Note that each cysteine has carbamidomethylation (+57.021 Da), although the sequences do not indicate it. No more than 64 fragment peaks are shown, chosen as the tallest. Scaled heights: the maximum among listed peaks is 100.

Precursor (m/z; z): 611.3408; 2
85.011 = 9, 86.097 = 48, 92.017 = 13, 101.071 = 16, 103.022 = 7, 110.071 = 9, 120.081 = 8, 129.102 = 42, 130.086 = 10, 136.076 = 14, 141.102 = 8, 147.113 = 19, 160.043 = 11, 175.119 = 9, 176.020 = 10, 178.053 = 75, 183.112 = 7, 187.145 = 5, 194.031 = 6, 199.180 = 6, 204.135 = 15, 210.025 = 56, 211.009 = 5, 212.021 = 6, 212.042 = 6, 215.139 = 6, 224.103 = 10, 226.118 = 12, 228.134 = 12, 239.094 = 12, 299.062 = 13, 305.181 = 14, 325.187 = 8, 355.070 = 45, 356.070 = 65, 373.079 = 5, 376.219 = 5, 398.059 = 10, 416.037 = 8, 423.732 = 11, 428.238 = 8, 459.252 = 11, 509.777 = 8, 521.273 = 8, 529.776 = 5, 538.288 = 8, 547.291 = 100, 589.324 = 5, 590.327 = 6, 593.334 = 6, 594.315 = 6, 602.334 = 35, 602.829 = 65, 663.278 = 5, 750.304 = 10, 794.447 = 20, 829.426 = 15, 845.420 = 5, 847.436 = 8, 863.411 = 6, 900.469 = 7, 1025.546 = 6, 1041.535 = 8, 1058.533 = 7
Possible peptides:
#1 RRDYIAAATGK [99%]
Mods: none; Monoisotopic mass: 1220.6626 Da; Error: +3.7 ppm; Share of listed intensity explained: 36%; Cleavages seen: 5 of 10; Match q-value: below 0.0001; Protein match: Protein smoothened (smo, P91682); Protein's organism: Drosophila melanogaster; Precursor neutral mass: 1220.667 Da; Order taken from the database: R1-D3, Y4-A7
Peak assignments: 86.10: immonium L/I, 129.10: y1-H2O, 130.09: y1-NH3, 136.08: immonium Y, 147.11: y1, 204.14: y2, 305.18: y3, 376.22: y4, 423.73: b7^2, 428.24: b3, 459.25: b8^2, 509.78: b9^2, 529.78: b10-NH3^2, 538.29: b10^2, 602.33: prec-H2O^2, 602.83: prec-NH3^2, 794.45: y8, 829.43: b7-NH3, 900.47: b8-NH3, 1058.53: b10-NH3

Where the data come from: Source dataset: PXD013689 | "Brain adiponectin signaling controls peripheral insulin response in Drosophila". Source species: Drosophila melanogaster. The sample: material: whole larvae lysate; extract: anti-Myc immunoprecipitation. Proteolysis was carried out with trypsin. Instrument = Q Exactive.